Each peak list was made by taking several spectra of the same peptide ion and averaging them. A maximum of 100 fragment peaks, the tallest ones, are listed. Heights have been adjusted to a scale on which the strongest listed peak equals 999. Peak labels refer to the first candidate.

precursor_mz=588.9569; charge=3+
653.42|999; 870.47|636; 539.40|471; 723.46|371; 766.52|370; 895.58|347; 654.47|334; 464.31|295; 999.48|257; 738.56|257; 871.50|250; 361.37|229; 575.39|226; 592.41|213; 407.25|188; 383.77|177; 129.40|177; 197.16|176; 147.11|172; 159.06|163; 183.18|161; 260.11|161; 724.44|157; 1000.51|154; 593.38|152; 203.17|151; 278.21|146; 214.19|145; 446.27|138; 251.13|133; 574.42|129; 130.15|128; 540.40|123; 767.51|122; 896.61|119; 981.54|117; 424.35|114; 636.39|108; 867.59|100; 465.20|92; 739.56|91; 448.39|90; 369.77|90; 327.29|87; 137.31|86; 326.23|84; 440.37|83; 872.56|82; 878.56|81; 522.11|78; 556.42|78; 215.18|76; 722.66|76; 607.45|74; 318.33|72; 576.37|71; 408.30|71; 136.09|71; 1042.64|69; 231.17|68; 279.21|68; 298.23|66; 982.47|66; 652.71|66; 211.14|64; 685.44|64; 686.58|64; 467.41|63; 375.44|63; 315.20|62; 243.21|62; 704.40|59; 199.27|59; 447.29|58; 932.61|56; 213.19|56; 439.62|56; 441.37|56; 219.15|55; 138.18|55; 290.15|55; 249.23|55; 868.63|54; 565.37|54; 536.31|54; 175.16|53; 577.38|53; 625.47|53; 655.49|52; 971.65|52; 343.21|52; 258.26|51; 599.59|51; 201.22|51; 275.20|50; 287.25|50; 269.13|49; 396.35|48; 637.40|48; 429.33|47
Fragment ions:
y1 +K: 147.11
y2 +M: 278.21
y3 +W: 464.31
y4 +Q: 592.41
y5 +M: 723.46
y6 +F: 870.47
y7 +E: 999.48
b2 +GR: 214.19
b4 +PL: 424.35
b5 +D: 539.40
b6 +N: 653.42
b6²⁺: 327.29
b7 +L: 766.52
b7²⁺: 383.77
b8 +E: 895.58
b8²⁺: 448.39
b9 +F: 1042.64
y1-NH3: 130.15
y3-H2O: 446.27
y4-NH3: 575.39
y7-H2O: 981.54
b2-NH3: 197.16
b6-NH3: 636.39
b8-NH3: 878.56
Imm-W: 159.06
y3 isotope: 465.20
b5 isotope: 540.40
y4-NH3 isotope: 576.37
b6-NH3 isotope: 637.40
b6 isotope: 654.47
y5 isotope: 724.44
b7 isotope: 767.51
y6 isotope: 871.50
b8 isotope: 896.61
y7 isotope: 1000.51
Likeliest peptide: GRPLDNLEFMQWMK
Match confidence: 0.99
Modified residues: none
Chemical formula: C79H121N21O21S2
Monoisotopic mass: 1763.8487 Da
Stretches of unproven order: G1-R2, P3-L4

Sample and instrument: The sample was sourced from Zea mays. Tandem mass spectra were obtained by HCD. The fragment scans are low resolution (about ±0.5 m/z).